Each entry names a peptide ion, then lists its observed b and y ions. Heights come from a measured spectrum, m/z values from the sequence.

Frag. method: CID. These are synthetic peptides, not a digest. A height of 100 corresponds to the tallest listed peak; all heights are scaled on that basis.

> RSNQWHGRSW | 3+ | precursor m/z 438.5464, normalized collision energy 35
179.595:1 b3^2,
205.097:3 y1,
243.625:2 b4^2,
244.140:2 b2,
253.130:1 y4^2,
292.129:3 y2,
321.659:53 y5^2,
336.664:4 b5^2,
358.183:11 b3,
405.194:30 b6^2,
414.699:12 y6^2,
433.704:1 b7^2,
448.230:3 y3,
478.728:1 y7^2,
486.242:80 b4,
505.252:100 y4,
511.755:5 b8^2,
535.749:2 y8^2,
555.271:11 b9^2,
579.265:4 y9^2,
642.311:73 y5,
672.321:29 b5,
809.380:1 b6,
828.390:5 y6,
866.402:1 b7,
956.449:1 y7,
1070.491:1 y8

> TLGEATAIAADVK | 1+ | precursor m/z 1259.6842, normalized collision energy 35
401.203:1 b4,
432.245:9 y4,
472.240:8 b5,
503.282:52 y5,
573.288:8 b6,
616.366:38 y6,
644.325:31 b7,
687.404:30 y7,
757.409:65 b8,
788.451:31 y8,
828.446:37 b9,
859.488:52 y9,
899.483:30 b10,
988.531:9 y10,
1014.510:100 b11,
1045.552:66 y11,
1113.579:37 b12,
1158.636:7 y12

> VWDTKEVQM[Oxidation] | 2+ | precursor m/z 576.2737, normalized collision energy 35
166.053:2 y1,
286.155:39 b2,
294.112:7 y2,
325.663:1 y5^2,
376.186:1 y6^2,
380.187:1 b6^2,
393.180:2 y3,
401.182:11 b3,
429.721:1 b7^2,
433.700:1 y7^2,
493.751:2 b8^2,
502.230:7 b4,
522.223:4 y4,
526.740:15 y8^2,
630.325:3 b5,
650.318:9 y5,
751.365:18 y6,
759.367:3 b6,
858.436:19 b7,
866.392:100 y7,
986.494:21 b8,
1052.472:3 y8